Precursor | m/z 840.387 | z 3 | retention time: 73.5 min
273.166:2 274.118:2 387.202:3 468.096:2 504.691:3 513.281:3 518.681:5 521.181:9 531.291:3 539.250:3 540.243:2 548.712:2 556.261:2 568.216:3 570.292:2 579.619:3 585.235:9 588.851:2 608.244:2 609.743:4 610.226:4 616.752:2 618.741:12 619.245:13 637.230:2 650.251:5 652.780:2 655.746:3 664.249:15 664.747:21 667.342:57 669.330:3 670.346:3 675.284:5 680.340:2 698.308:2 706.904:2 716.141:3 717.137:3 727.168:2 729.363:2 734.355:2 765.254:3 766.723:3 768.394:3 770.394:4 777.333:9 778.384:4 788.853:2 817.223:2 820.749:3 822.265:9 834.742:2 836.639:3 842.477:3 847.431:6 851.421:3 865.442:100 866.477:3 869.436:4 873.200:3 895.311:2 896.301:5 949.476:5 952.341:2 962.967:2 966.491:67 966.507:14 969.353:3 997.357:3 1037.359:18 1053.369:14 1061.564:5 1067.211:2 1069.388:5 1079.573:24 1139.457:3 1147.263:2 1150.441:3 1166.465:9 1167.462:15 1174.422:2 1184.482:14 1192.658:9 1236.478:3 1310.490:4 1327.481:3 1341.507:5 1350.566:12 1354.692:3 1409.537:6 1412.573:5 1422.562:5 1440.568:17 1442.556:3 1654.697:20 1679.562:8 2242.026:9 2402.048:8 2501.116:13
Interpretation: VC[Carbamidomethyl]NM[Oxidation]GTC[Carbamidomethyl]GTGLC[Carbamidomethyl]LLTPTPPYYK - 99%
Calculated monoisotopic mass: 2518.1365 Da; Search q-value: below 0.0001
What each peak is: {"LC[Carbamidomethyl]L internal": 387.202, "b4": 521.181, "y9-H2O++": 531.291, "y4": 570.292, "y5": 667.342, "y6": 768.394, "b7-NH3": 822.265, "y7-H2O": 847.431, "y7": 865.442, "b8": 896.301, "y17-NH3++": 962.967, "y8": 966.491, "a9": 969.353, "b9": 997.357, "y9-H2O": 1061.564, "y9": 1079.573, "a11": 1139.457, "b11-NH3": 1150.441, "b11": 1167.462, "y10": 1192.658, "b12": 1327.481, "a13": 1412.573, "b13-H2O": 1422.562, "b13": 1440.568, "b15": 1654.697, "y20-H2O": 2242.026, "y21-H2O": 2402.048}

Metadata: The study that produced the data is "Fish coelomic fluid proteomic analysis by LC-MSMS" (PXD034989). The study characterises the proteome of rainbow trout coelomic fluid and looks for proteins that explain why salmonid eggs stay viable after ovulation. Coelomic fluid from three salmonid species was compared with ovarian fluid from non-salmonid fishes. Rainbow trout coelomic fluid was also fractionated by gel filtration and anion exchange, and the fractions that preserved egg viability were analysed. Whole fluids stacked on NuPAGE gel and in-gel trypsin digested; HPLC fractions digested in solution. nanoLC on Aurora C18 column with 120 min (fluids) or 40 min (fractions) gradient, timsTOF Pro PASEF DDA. Proteins were subjected to digestion with trypsin. Spectra were acquired on timsTOF Pro.